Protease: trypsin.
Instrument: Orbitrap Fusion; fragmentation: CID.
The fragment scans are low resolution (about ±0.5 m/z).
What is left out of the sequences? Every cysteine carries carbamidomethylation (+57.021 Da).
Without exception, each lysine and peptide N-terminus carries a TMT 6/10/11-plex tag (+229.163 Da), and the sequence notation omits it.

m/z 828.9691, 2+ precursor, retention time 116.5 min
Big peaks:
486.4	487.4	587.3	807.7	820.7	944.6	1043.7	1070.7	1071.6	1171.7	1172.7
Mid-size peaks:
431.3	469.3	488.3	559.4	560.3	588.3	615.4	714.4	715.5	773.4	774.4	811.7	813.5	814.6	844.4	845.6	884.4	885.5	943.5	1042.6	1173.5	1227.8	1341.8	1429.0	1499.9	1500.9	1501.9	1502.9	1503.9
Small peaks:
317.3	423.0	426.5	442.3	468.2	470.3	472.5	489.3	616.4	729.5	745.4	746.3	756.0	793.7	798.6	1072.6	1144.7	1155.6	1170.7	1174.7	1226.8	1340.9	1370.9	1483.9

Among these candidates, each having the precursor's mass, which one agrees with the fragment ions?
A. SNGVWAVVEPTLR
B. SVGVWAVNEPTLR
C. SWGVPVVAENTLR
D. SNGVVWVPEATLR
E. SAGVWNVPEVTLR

A = SNGVWAVVEPTLR. Matched b and y ions per candidate: 18 for A, 7 for B, 4 for C, 8 for D and 7 for E.

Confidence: 0.99
Labelled peaks:
ion	m/z
b1	317.3
b2	431.3
y4-H2O	468.2
y4-NH3	469.3
y4	486.4
y4 M+1	487.4
b3	488.3
b3 M+1	489.3
a4	559.4
b4	587.3
b4 M+1	588.3
y5	615.4
y5 M+1	616.4
y6	714.4
a5	745.4
b5	773.4
y7	813.5
b6	844.4
y8	884.4
b7	943.5
b8	1042.6
y9	1070.7
b9	1171.7
y11	1226.8